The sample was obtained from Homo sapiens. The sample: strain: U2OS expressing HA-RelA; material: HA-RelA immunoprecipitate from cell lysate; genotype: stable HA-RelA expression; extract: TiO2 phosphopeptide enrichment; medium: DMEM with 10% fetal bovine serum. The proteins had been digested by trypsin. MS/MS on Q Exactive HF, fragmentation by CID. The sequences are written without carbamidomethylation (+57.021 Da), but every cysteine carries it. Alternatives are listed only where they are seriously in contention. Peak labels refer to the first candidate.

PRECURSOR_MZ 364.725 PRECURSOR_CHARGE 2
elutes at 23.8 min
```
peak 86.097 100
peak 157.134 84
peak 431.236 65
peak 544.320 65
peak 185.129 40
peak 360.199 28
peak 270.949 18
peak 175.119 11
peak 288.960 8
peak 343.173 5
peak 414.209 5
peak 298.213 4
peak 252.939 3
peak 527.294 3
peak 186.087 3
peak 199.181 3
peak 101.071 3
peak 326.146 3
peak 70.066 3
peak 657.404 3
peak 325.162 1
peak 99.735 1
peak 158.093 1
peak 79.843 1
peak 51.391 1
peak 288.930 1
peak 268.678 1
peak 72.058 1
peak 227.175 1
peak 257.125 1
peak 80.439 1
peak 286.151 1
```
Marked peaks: 175.12 (y1) | 360.20 (y3) | 431.24 (y4) | 544.32 (y5) | 657.40 (y6) | 185.13 (b2) | 298.21 (b3) | 158.09 (y1-NH3) | 286.15 (y2-NH3) | 343.17 (y3-NH3) | 414.21 (y4-NH3) | 527.29 (y5-NH3) | 157.13 (a2) | 186.09 (int(GQ)) | 199.18 (int(LL-CO)) | 227.18 (int(LL)) | 257.13 (int(AGQ)) | 86.10 (immonium L/I) | 101.07 (immonium Q)
First choice: ALLAGQR (0.99)
Mods: none; Matched intensity: 90%; Bond coverage: 5 of 6; Protein: Nuclear factor NF-kappa-B p100 subunit (NFKB2, Q00653); Location: 472-478; Organism: Homo sapiens; Order taken from the database: G5-Q6